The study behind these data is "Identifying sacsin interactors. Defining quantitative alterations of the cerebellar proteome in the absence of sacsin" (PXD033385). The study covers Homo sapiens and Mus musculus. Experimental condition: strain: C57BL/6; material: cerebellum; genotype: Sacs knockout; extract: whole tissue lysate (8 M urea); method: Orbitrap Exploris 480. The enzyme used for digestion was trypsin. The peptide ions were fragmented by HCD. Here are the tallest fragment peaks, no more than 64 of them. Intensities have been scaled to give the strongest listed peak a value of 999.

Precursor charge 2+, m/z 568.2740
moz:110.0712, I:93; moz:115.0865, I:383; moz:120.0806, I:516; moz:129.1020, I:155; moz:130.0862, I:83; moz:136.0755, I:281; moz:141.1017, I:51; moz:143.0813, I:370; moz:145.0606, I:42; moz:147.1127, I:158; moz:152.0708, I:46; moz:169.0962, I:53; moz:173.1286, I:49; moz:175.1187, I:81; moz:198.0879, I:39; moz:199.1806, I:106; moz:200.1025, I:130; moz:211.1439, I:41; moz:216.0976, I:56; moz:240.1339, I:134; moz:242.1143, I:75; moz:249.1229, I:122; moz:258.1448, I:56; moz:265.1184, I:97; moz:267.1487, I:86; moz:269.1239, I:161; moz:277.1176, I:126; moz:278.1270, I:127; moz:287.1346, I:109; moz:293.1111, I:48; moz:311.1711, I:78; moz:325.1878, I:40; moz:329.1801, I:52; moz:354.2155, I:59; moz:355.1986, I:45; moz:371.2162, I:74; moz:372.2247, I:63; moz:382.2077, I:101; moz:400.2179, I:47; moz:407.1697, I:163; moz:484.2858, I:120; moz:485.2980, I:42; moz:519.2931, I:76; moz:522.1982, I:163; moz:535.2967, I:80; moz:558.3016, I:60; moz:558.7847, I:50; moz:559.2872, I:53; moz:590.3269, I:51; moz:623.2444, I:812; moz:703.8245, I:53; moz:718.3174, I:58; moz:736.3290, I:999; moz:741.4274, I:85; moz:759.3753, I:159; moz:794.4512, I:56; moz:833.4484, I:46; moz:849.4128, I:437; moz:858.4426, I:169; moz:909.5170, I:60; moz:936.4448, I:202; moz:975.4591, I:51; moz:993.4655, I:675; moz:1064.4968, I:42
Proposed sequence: AAGSLLTDECR
Reliability: near certain, 99%
Formula: C45H78N14O18S
Monoisotopic mass: 1134.5339 Da
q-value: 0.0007
Source protein: ADP-ribose glycohydrolase MACROD1 (Macrod1, Q922B1)
Peak labels: a2 (115.0865) | b2 (143.0813) | int(GS) (145.0606) | y1 (175.1187) | int(AGS-H2O) (198.0879) | b3 (200.1025) | int(AGS) (216.0976) | int(GSL-H2O) (240.1339) | int(GSL) (258.1448) | b4-H2O (269.1239) | y2 (278.1270) | b4 (287.1346) | int(AGSL) (329.1801) | a5 (372.2247) | b5-H2O (382.2077) | b5 (400.2179) | y3 (407.1697) | y4 (522.1982) | y5 (623.2444) | y6-H2O (718.3174) | y6 (736.3290) | y7 (849.4128) | y8 (936.4448) | y9-H2O (975.4591) | y9 (993.4655) | y10 (1064.4968)